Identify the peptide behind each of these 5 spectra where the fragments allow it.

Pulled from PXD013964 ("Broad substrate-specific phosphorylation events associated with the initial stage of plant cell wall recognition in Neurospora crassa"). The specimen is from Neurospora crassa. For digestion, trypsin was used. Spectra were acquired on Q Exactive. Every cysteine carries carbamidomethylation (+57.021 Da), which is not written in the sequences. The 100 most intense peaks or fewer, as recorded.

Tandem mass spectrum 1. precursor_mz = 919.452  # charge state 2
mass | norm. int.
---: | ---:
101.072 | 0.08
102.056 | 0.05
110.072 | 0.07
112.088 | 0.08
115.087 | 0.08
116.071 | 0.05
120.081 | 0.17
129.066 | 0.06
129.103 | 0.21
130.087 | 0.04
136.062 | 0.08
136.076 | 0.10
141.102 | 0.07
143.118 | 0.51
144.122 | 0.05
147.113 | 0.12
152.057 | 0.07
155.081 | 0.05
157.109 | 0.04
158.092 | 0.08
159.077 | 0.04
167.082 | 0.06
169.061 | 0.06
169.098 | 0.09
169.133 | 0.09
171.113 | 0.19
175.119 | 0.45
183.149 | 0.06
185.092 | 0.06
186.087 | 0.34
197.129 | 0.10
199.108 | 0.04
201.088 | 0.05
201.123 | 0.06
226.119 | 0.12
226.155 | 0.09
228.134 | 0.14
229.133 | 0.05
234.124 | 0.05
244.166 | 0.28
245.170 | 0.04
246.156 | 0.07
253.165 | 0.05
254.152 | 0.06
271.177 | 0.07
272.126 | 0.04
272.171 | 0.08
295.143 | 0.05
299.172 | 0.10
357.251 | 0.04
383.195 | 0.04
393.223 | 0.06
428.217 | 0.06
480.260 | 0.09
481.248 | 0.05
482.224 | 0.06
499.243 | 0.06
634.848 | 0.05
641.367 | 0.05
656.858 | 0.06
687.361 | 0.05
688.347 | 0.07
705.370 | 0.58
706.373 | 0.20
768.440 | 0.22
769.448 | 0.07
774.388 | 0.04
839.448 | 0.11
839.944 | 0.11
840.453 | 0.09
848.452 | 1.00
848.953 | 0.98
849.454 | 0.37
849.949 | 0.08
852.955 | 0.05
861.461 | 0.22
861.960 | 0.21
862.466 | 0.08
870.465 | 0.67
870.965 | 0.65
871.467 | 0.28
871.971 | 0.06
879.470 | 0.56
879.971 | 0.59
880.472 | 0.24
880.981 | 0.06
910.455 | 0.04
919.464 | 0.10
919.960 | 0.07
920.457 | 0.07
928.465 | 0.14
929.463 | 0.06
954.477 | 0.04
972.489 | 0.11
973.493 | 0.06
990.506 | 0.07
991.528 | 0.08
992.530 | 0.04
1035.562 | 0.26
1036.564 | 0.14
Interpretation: ANIEALRPTS(+79.97)PQSFAR
Estimated confidence: 0.98
Molecular formula: C76H125N24O27P
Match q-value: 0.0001
Precursor neutral mass: 1836.889 Da
Marked peaks: 848.452 is b(8)-17 | 870.465 is parent-98(2+) | 870.965 is parent-98(2+) isotope | 705.370 is y(6) | 175.119 is y(1) | 849.454 is b(8)-17 isotope | 186.087 is b(2) | 871.467 is parent-98(2+) 2nd isotope | 1035.562 is b(10)-98 | 768.440 is b(7) | 706.373 is y(6) isotope | 171.113 is internal PT-28 | 120.081 is immonium F | 1036.564 is b(10)-98 isotope | 228.134 is internal NI | 226.119 is internal PQ | 972.489 is y(9)-98 | 299.172 is b(3) | 480.260 is y(4) | 158.092 is a(2) | 112.088 is immonium R-17 | 101.072 is immonium Q | 246.156 is y(2) | 769.448 is b(7) isotope | 688.347 is y(6)-17 | 271.177 is a(3) | 973.493 is y(9)-98 isotope | 428.217 is b(4) | 871.971 is parent-98(2+) 3rd isotope | 482.224 is b(5)-17 | 393.223 is y(3) | 656.858 is y(12)-98(2+) | 169.061 is b(2)-17 | 499.243 is b(5) | 229.133 is y(2)-17 | 201.088 is internal EA | 481.248 is b(5)-18 | 687.361 is y(6)-18 | 102.056 is immonium E | 157.109 is y(1)-18 | 774.388 is y(7)-98 | 910.455 is parent-18(2+) | 199.108 is internal PT

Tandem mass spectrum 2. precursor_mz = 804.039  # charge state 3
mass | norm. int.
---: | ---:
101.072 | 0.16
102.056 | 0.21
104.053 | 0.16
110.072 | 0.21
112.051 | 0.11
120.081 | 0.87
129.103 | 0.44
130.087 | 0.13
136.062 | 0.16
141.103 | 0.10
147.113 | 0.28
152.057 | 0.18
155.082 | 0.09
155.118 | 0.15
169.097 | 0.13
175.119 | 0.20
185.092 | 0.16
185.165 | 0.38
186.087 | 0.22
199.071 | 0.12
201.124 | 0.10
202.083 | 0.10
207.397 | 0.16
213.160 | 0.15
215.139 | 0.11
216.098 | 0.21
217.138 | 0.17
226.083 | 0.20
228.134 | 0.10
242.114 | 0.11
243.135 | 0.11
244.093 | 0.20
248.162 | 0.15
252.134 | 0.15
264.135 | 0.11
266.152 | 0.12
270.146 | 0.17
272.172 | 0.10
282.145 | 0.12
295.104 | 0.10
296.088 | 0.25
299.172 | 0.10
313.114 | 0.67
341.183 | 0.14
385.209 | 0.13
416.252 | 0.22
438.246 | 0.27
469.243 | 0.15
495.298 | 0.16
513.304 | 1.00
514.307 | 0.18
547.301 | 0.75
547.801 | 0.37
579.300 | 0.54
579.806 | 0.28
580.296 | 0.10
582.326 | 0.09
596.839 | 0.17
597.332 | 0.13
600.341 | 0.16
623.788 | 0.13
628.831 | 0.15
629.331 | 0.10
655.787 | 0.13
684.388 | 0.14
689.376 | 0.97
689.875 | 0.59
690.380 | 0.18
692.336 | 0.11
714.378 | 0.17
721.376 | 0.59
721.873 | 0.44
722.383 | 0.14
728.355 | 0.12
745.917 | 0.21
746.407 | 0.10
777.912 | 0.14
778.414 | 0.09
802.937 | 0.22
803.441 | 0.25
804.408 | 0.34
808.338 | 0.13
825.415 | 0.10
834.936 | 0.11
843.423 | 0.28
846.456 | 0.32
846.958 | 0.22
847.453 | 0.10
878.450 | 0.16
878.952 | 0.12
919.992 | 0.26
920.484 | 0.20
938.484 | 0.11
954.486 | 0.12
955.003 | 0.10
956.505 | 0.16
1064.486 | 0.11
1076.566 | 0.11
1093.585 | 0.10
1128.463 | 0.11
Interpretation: AST(+79.97)PDKQPPSSFMLENSPPATK
Estimated confidence: 0.40
Alternative assignments: ASTPDKQPPSS(+79.97)FMLENSPPATK, probability 0.25; ASTPDKQPPS(+79.97)SFMLENSPPATK, probability 0.20; AS(+79.97)TPDKQPPSSFMLENSPPATK, probability 0.15
Precursor neutral mass: 2409.095 Da
Marked peaks, taking the likeliest candidate: 513.304 is y(5) | 120.081 is immonium F | 129.103 is y(1)-18 | 843.423 is y(8) | 147.113 is y(1) | 416.252 is y(4) | 102.056 is immonium E | 514.307 is y(5) isotope | 714.378 is y(7) | 270.146 is internal PAT | 104.053 is immonium M | 101.072 is immonium Q | 956.505 is y(9) | 600.341 is y(6) | 495.298 is y(5)-18 | 252.134 is internal PAT-18 | 469.243 is internal PDKQ | 248.162 is y(2) | 341.183 is internal PDK | 130.087 is y(1)-17 | 266.152 is internal PPA | 282.145 is internal PPS | 242.114 is b(3)-98 | 264.135 is internal PPS-18 | 938.484 is y(9)-18 | 825.415 is y(8)-18 | 582.326 is y(6)-18

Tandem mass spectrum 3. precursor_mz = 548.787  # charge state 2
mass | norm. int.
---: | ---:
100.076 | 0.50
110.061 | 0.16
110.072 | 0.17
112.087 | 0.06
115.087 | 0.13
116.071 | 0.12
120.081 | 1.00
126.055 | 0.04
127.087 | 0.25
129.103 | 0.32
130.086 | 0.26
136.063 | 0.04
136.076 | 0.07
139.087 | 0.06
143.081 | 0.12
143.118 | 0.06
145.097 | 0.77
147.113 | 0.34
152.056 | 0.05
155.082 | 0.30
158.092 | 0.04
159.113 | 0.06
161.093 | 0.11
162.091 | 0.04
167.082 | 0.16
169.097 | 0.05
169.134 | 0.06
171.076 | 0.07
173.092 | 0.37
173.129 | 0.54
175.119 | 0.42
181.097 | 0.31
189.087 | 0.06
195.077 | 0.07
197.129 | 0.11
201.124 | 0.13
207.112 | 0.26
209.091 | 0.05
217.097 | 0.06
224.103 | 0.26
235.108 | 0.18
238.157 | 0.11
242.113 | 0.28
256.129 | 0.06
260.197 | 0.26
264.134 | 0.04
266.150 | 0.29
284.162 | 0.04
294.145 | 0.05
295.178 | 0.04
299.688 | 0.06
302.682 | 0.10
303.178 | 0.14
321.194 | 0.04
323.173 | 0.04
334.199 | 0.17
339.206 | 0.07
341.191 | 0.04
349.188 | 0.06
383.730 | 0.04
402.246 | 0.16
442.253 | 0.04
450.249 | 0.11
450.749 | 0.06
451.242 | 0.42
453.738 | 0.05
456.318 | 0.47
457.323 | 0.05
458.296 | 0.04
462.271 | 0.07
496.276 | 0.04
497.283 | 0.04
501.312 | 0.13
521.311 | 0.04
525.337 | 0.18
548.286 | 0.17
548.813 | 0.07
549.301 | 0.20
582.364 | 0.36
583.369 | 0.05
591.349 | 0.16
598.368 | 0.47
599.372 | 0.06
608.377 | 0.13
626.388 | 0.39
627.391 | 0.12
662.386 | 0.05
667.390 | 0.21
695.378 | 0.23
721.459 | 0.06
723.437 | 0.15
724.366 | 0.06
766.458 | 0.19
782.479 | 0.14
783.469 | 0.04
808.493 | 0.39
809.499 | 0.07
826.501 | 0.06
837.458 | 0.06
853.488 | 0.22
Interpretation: ATSLTS(+79.97)PVLK
Estimated confidence: 0.95
Molecular formula: C45H82N11O18P
Precursor neutral mass: 1095.559 Da
Marked peaks: 145.097 is a(2) | 456.318 is y(4) | 626.388 is y(6)-98 | 173.092 is b(2) | 147.113 is y(1) | 129.103 is y(1)-18 | 155.082 is b(2)-18 | 242.113 is b(3)-18 | 130.086 is y(1)-17 | 260.197 is y(2) | 525.337 is y(5)-98 | 627.391 is y(6)-98 isotope | 826.501 is y(8)-98 | 724.366 is y(6) | 457.323 is y(4) isotope | 453.738 is y(8)-18(2+)

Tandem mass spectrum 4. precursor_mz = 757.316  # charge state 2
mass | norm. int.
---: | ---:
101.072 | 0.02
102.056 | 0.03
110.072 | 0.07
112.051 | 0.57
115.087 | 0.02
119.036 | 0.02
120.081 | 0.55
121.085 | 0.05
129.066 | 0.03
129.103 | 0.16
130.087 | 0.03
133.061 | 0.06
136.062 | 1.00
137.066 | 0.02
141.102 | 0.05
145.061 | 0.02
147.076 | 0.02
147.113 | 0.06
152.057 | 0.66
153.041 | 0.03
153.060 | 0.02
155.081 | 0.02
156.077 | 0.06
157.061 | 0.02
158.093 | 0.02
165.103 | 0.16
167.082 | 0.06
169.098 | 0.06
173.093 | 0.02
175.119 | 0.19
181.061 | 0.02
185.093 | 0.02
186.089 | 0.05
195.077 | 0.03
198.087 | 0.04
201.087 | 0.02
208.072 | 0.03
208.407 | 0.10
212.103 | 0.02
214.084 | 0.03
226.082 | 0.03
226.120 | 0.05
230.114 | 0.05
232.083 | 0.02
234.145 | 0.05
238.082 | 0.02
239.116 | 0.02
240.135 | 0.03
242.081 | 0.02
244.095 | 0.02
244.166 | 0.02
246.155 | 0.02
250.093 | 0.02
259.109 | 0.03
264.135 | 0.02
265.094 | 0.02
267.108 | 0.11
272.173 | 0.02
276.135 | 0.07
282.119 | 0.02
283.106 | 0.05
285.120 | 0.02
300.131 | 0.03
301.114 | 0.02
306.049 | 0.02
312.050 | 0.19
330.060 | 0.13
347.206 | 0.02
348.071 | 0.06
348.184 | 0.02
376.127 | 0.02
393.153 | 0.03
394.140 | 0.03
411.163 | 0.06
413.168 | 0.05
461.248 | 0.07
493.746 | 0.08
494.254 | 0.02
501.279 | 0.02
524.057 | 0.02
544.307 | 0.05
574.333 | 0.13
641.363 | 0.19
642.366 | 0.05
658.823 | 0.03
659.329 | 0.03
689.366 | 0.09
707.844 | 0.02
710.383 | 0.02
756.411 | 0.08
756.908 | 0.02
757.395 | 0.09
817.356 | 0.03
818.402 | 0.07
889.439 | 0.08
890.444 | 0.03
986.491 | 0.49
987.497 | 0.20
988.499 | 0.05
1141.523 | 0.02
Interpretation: GSS(+79.97)SQPAEDINTAR selected as M+1
Estimated confidence: 0.90
Molecular formula: C56H94N19O28P
Precursor neutral mass: 1512.617 Da (M+1 peak)
Marked peaks: 986.491 is y(9) | 987.497 is y(9) isotope | 175.119 is y(1) | 574.333 is y(5) | 689.366 is y(6) | 493.746 is y(9)(2+) | 889.439 is y(8) | 461.248 is y(4) | 818.402 is y(7) | 988.499 is y(9) 2nd isotope | 214.084 is b(3)-98 | 102.056 is immonium E | 890.444 is y(8) isotope | 101.072 is immonium Q | 145.061 is b(2) | 347.206 is y(3) | 246.155 is y(2) | 158.093 is y(1)-17 | 301.114 is b(4)-98

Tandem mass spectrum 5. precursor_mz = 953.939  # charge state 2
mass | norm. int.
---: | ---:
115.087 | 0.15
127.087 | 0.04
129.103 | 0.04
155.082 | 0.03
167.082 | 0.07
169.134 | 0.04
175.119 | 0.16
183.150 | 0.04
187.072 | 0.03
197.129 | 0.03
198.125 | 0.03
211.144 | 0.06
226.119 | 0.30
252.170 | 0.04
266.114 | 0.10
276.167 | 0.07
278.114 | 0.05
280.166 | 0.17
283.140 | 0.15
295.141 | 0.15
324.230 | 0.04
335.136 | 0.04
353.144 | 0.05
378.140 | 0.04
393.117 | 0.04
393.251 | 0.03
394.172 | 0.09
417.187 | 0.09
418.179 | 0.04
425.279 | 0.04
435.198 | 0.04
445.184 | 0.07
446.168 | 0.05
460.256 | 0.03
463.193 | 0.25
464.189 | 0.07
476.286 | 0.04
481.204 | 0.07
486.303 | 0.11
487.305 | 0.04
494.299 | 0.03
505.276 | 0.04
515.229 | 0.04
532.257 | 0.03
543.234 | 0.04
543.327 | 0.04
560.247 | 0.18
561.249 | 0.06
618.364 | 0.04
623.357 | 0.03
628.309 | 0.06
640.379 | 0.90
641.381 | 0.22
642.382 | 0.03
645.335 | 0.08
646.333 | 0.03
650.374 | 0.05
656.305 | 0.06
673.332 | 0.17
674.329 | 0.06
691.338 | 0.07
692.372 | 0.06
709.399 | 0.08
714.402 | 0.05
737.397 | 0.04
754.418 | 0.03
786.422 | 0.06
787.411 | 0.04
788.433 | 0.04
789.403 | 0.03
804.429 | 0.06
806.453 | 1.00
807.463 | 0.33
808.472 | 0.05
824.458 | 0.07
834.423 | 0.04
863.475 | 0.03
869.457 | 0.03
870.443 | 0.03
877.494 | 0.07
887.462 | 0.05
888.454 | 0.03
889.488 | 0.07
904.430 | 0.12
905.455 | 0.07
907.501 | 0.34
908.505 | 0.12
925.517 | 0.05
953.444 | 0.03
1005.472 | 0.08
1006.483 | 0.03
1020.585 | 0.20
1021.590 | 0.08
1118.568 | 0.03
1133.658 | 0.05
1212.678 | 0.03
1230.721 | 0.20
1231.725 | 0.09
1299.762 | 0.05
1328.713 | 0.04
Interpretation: EGPQS(+79.97)PLLTPS(+79.97)PGPLTR
Estimated confidence: 0.99
Molecular formula: C77H129N21O31P2
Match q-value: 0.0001
Precursor neutral mass: 1905.863 Da
Marked peaks: 806.453 is y(8)-98 | 640.379 is y(6) | 907.501 is y(9)-98 | 807.463 is y(8)-98 isotope | 226.119 is internal PQ | 641.381 is y(6) isotope | 1230.721 is y(12)-98 | 1020.585 is y(10)-98 | 175.119 is y(1) | 283.140 is internal GPQ | 904.430 is y(8) | 908.505 is y(9)-98 isotope | 486.303 is y(4) | 266.114 is b(3)-18 | 1231.725 is y(12)-98 isotope | 394.172 is b(4)-18 | 1021.590 is y(10)-98 isotope | 709.399 is y(7)-98 | 1005.472 is y(9) | 481.204 is b(5)-98 | 276.167 is y(2) | 691.338 is b(7)-98 | 804.429 is b(8)-98 | 211.144 is internal PL | 808.472 is y(8)-98 2nd isotope | 1133.658 is y(11)-98 | 183.150 is internal PL-28 | 378.140 is internal S(+79.97)PL | 393.117 is internal PQS(+79.97) | 543.327 is y(5) | 425.279 is internal PLLT | 127.087 is internal GP-28 | 487.305 is y(4) isotope | 1328.713 is y(12) | 324.230 is internal PLL | 1006.483 is y(9) isotope | 623.357 is y(6)-17 | 155.082 is internal GP | 1118.568 is y(10) | 198.125 is internal PQ-28 | 187.072 is b(2) | 642.382 is y(6) 2nd isotope